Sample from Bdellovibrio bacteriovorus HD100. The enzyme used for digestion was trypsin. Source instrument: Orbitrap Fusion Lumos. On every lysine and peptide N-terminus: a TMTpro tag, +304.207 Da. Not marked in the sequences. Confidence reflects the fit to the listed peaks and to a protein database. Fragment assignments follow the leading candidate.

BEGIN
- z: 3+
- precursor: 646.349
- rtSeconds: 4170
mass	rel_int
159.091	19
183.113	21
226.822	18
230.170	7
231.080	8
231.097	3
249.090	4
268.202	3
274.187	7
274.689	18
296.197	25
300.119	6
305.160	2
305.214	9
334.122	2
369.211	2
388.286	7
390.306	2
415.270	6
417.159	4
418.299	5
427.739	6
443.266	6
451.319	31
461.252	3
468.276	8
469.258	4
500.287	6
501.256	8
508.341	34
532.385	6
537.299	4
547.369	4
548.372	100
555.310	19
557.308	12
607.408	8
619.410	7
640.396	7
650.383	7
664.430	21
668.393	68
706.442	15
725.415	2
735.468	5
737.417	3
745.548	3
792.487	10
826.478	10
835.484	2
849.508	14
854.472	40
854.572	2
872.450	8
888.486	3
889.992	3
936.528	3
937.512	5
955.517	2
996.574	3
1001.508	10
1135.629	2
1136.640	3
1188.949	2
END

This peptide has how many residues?
Number of residues: 11.

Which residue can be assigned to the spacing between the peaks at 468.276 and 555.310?
The interval measures 87.034 and matches serine (S), residue mass 87.032.

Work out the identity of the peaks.
451.319 (y1); 548.372 (y2); 274.689 (y2²⁺); 619.410 (y3); 706.442 (y4); 835.484 (y5); 936.528 (y6); 468.276 (b1); 555.310 (b2); 668.393 (b3); 854.472 (b4); 1001.508 (b5); 537.299 (b2-H2O); 650.383 (b3-H2O); 937.512 (b5-CH4SO); 640.396 (a3); 826.478 (a4); 231.080 (internal M[Oxidation]T-H2O); 231.097 (internal TE); 249.090 (internal M[Oxidation]T); 334.122 (internal WM[Oxidation]); 159.091 (imm(W)); 305.214 (intact tag)

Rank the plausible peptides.
YSLWM[Oxidation]TESAPK (0.99)

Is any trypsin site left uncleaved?
There are none.

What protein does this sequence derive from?
Putative polyketide cyclase (Bd1923, Q6MLT2), residues 61 to 71.

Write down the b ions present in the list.
b1, b2, b3, b4 and b5.

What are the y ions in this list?
y1, y2, y3, y4, y5 and y6.